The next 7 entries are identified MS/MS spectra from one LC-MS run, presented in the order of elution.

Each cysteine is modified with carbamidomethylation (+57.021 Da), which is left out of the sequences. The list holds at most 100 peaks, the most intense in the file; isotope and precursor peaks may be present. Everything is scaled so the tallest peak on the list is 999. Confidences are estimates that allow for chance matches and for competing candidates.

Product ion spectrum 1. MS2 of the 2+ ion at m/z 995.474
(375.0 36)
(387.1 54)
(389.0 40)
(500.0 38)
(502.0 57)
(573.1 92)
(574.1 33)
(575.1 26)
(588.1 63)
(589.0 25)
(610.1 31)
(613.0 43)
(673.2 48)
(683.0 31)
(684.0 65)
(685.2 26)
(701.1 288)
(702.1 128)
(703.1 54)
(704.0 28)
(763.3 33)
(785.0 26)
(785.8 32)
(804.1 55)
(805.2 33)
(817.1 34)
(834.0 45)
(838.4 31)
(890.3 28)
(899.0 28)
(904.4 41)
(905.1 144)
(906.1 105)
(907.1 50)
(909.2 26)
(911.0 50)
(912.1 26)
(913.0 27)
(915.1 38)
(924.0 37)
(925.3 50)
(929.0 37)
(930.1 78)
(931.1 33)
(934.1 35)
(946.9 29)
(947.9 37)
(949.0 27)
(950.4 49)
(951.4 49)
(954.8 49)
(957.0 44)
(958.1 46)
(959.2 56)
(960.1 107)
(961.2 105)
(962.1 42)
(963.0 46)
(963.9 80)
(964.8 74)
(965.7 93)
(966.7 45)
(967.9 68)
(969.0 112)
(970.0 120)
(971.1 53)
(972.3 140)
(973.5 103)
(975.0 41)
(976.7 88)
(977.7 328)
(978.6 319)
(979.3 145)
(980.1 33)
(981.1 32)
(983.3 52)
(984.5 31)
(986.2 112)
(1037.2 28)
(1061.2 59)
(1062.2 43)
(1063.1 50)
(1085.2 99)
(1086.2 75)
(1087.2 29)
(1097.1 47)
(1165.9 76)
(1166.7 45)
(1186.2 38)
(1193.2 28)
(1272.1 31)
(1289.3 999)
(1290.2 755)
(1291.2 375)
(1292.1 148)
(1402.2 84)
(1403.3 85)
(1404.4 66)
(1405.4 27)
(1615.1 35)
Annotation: 375.0 [y3]; 804.1 [y7]; 905.1 [y8]; 1061.2 [y10]; 1289.3 [y12]; 960.1 [y17++]; 701.1 [b6]; 1085.2 [b10]; 1186.2 [b11]; 1402.2 [b13]; 683.0 [b6-H2O]; 684.0 [b6-NH3]; 958.1 [a9]; 685.2 [b6-NH3 isotope]; 702.1 [b6 isotope]; 805.2 [y7 isotope]; 906.1 [y8 isotope]; 1062.2 [y10 isotope]; 1086.2 [b10 isotope]; 1290.2 [y12 isotope]; 1403.3 [b13 isotope]
Candidate sequences:
- AQDCLLPMGVTSENVAER (confident)
Modifications: only the fixed ones
Monoisotopic mass: 1988.9296 Da
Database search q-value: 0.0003

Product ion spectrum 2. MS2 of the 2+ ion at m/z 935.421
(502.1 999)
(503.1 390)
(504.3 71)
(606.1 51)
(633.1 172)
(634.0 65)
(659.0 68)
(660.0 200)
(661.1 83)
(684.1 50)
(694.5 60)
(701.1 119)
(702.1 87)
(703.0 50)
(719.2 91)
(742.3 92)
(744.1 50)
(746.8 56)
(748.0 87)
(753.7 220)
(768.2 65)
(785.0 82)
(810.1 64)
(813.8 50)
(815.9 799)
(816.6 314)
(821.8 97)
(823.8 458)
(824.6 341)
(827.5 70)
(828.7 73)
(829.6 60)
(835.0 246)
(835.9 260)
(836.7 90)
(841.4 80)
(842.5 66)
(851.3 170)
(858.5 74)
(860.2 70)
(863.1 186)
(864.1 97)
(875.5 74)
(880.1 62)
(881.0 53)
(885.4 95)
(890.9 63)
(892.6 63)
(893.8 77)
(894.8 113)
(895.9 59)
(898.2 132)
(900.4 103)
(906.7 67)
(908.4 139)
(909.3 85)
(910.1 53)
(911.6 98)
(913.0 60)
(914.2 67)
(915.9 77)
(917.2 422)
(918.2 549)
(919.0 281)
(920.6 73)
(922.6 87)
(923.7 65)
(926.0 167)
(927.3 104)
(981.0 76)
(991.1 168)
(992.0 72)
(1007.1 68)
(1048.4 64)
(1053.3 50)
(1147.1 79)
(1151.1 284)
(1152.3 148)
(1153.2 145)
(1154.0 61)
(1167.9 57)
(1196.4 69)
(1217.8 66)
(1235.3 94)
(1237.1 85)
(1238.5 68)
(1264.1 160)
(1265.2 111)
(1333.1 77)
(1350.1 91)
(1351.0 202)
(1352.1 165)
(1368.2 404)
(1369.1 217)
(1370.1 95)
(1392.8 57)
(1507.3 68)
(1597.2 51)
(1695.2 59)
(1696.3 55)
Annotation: 502.1 [y4]; 633.1 [y5]; 748.0 [y6]; 863.1 [y7]; 991.1 [y8]; 1151.1 [y9]; 1264.1 [y10]; 753.7 [y12++]; 835.0 [y13++]; 606.1 [b5]; 719.2 [b6]; 1007.1 [b8]; 1237.1 [b10]; 1368.2 [b11]; 701.1 [b6-H2O]; 926.0 [prec-H2O++]; 503.1 [y4 isotope]; 634.0 [y5 isotope]; 864.1 [y7 isotope]; 992.0 [y8 isotope]; 1152.3 [y9 isotope]; 1265.2 [y10 isotope]; 1369.1 [b11 isotope]
Candidate sequences:
- SIYNQLCQDDMPMVR (confident)
Modifications: only the fixed ones
Monoisotopic mass: 1868.8219 Da
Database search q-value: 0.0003

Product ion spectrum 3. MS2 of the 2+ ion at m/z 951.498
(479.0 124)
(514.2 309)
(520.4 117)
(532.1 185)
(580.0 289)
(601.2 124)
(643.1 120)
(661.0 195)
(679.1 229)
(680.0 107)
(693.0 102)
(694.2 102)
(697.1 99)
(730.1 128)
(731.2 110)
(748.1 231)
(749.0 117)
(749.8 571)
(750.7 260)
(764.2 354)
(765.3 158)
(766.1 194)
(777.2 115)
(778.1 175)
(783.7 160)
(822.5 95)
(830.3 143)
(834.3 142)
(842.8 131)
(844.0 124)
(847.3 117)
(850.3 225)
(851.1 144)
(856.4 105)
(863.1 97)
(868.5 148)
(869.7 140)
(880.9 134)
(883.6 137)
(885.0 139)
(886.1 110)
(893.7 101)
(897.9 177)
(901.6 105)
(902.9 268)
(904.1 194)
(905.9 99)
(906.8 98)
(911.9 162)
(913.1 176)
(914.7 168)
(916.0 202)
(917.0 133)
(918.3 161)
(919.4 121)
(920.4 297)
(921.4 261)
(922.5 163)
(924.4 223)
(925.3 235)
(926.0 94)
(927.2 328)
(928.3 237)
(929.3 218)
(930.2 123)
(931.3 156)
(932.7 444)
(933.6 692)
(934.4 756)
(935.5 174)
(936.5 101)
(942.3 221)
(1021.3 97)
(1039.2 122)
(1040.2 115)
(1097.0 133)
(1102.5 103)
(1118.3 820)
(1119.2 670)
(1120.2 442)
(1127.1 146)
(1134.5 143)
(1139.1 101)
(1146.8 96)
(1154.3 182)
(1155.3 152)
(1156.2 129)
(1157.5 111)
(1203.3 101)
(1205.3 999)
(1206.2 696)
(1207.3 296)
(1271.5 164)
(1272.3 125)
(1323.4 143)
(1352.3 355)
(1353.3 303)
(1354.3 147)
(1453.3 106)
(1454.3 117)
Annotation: 479.0 [y5]; 580.0 [y6]; 693.0 [y7]; 764.2 [y8]; 920.4 [y10]; 1118.3 [y12]; 1205.3 [y13]; 1352.3 [y14]; 1453.3 [y15]; 697.1 [b6]; 1039.2 [b10]; 532.1 [b5-H2O]; 679.1 [b6-H2O]; 766.1 [b7-H2O]; 863.1 [y9 or b8-H2O]; 1021.3 [y11 or b10-H2O]; 942.3 [prec-H2O++]; 680.0 [b6-H2O isotope]; 765.3 [y8 isotope]; 1119.2 [y12 isotope]; 1206.2 [y13 isotope]; 1353.3 [y14 isotope]; 1454.3 [y15 isotope]
Candidate sequences:
- FSITTFSPTGVAITSSGTK (confident)
Modifications: none
Monoisotopic mass: 1900.9782 Da
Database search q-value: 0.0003

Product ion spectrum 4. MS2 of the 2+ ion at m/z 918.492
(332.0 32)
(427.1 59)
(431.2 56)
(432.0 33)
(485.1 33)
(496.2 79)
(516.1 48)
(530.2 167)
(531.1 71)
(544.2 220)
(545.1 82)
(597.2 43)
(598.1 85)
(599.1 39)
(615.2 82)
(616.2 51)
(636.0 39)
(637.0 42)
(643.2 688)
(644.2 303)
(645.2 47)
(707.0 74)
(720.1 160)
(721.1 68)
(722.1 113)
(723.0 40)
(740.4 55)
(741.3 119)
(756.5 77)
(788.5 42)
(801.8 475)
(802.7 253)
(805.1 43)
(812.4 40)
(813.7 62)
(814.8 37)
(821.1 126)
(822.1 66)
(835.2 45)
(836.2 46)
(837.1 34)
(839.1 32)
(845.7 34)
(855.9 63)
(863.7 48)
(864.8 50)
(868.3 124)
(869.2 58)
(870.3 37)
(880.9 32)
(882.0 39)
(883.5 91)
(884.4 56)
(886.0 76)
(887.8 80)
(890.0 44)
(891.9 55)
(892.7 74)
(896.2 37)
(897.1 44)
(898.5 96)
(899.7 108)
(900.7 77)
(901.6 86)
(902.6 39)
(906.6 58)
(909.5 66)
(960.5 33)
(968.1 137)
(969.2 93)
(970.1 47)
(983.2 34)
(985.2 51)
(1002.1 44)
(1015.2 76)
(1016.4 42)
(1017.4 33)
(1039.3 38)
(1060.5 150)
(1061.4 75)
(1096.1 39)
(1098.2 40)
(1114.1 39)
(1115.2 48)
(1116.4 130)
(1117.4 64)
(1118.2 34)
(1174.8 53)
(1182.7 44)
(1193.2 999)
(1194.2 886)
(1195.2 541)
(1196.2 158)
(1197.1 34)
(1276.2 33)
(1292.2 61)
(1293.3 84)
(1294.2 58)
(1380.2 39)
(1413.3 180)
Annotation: 720.1 [y6]; 821.1 [y7]; 968.1 [y8]; 1039.3 [y9]; 1193.2 [y11]; 544.2 [b5]; 643.2 [b6]; 868.3 [b9]; 1015.2 [b10]; 1116.4 [b11]; 722.1 [b7-H2O]; 516.1 [a5]; 615.2 [a6]; 545.1 [b5 isotope]; 644.2 [b6 isotope]; 721.1 [y6 isotope]; 723.0 [b7-H2O isotope]; 822.1 [y7 isotope]; 869.2 [b9 isotope]; 969.2 [y8 isotope]; 1016.4 [b10 isotope]; 1117.4 [b11 isotope]; 1194.2 [y11 isotope]
Candidate sequences:
- VILFAVPGAFTPTCSQK (confident)
Modifications: only the fixed ones
Monoisotopic mass: 1834.9651 Da
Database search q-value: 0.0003

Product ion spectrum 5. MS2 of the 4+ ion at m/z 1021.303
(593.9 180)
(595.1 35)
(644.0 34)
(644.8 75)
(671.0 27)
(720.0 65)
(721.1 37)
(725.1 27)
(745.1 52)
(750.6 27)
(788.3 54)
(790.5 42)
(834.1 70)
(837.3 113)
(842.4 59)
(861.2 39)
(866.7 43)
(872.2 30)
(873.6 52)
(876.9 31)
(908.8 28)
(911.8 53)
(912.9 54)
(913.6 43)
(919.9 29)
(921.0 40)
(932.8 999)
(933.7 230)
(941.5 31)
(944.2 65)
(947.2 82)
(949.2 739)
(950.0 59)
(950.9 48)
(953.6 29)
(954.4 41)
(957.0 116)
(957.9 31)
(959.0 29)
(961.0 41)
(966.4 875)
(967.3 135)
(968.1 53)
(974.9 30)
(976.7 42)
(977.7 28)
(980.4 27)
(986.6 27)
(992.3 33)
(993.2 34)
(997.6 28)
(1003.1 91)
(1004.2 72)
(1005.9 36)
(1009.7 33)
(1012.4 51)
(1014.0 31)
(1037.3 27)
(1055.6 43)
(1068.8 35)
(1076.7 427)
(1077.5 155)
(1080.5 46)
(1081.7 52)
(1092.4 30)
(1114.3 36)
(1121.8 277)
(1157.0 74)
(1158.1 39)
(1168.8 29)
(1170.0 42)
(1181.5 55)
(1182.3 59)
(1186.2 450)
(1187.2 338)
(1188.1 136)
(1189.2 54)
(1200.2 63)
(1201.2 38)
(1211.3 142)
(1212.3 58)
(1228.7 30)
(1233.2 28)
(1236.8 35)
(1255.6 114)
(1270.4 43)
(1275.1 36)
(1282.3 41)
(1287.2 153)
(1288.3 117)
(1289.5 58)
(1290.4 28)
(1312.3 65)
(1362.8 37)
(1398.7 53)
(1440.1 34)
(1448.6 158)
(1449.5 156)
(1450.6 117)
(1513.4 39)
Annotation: 720.0 [y6]; 947.2 [y8]; 1186.2 [y11]; 593.9 [y11++]; 1287.2 [y12]; 725.1 [b7]; 1037.3 [b10]; 1076.7 [b22++]; 1255.6 [b25++]; 1448.6 [b29++]; 721.1 [y6 isotope]; 1187.2 [y11 isotope]; 1288.3 [y12 isotope]
Candidate sequences:
- TGLPVEQVNVPVVGGHAGITILPLFSQATPAANLSEEDIK (probable)
Modifications: none
Monoisotopic mass: 4081.1736 Da
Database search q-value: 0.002

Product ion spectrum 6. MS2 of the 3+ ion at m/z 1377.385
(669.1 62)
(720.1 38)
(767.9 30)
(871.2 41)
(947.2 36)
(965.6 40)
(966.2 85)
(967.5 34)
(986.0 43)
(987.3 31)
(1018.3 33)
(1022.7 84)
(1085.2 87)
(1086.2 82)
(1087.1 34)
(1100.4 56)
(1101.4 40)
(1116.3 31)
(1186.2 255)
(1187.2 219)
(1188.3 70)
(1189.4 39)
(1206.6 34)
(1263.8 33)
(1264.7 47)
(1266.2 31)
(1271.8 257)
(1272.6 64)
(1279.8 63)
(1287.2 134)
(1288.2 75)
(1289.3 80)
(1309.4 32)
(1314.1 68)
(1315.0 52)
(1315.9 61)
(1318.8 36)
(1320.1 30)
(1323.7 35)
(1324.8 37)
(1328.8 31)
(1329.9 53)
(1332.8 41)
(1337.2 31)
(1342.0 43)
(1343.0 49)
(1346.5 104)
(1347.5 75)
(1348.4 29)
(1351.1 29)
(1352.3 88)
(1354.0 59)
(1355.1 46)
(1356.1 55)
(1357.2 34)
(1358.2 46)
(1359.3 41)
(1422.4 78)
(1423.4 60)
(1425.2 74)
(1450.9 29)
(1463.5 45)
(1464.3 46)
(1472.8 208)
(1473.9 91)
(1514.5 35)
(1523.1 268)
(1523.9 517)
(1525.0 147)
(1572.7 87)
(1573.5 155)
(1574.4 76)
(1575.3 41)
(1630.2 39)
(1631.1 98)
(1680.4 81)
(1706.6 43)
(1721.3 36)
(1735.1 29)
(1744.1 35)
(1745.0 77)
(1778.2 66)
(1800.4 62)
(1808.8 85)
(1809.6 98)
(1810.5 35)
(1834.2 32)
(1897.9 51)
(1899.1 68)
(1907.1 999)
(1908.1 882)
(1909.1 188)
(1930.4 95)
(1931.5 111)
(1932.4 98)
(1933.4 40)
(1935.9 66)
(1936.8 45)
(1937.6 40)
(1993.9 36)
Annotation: 720.1 [y6]; 947.2 [y8]; 1018.3 [y9]; 1186.2 [y11]; 1287.2 [y12]; 1573.5 [y15]; 966.2 [y18++]; 1022.7 [y19++]; 1425.2 [y28++]; 1523.1 [y30++]; 1572.7 [y31++]; 1630.2 [y32++]; 1680.4 [y33++]; 1744.1 [y34++]; 1808.8 [y35++]; 1907.1 [y37++]; 1271.8 [y37+++]; 871.2 [b8]; 1085.2 [b10]; 1100.4 [b22++]; 1472.8 [b29++]; 1935.9 [b38++]; 1187.2 [y11 isotope]; 1288.2 [y12 isotope]; 1574.4 [y15 isotope]
Candidate sequences:
- M[+15.9949]GIPVEEVDVPVVGGHAGITILPLFSQATPAANLSEEDLK (confident)
Modifications: oxidation on M1
Monoisotopic mass: 4129.1293 Da
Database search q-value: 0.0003

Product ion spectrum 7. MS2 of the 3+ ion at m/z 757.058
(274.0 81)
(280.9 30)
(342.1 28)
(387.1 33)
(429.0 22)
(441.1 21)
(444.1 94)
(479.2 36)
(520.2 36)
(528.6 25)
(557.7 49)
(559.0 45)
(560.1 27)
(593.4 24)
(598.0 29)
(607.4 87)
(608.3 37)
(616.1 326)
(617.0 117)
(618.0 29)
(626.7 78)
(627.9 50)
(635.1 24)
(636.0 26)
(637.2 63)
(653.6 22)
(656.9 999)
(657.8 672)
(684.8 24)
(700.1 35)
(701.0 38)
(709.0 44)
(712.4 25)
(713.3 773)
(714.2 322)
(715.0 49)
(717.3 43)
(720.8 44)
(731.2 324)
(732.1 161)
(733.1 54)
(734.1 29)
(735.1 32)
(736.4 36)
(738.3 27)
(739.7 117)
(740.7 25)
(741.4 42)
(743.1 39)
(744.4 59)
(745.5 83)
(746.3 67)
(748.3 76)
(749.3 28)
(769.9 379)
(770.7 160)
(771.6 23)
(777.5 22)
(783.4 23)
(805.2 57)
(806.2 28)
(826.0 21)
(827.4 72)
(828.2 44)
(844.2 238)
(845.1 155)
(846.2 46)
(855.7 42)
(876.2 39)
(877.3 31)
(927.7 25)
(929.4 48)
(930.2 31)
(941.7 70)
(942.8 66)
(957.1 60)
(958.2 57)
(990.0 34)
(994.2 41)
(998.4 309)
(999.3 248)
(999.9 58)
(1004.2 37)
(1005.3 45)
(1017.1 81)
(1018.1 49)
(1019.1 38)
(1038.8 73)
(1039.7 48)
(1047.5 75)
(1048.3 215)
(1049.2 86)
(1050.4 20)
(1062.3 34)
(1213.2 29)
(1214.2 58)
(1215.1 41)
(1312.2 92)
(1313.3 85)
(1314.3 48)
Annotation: 274.0 [y2]; 387.1 [y3]; 444.1 [y4]; 559.0 [y5]; 616.1 [y6]; 731.2 [y7]; 844.2 [y8]; 528.6 [y10++]; 1017.1 [b8]; 607.4 [b10++]; 1312.2 [b11]; 656.9 [b11++]; 713.3 [b12++]; 769.9 [b13++]; 998.4 [b18++]; 1048.3 [b19++]; 617.0 [y6 isotope]; 732.1 [y7 isotope]; 845.1 [y8 isotope]; 1018.1 [b8 isotope]; 1313.3 [b11 isotope]
Candidate sequences:
- M[+15.9949]PTFFETFPVVLIDGDGIVR (confident)
Modifications: oxidation on M1
Monoisotopic mass: 2268.1500 Da
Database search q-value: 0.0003

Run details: Digestion was done with trypsin. The fragmentation method was CID. Fragments were measured at unit resolution, so match them within 0.5 m/z.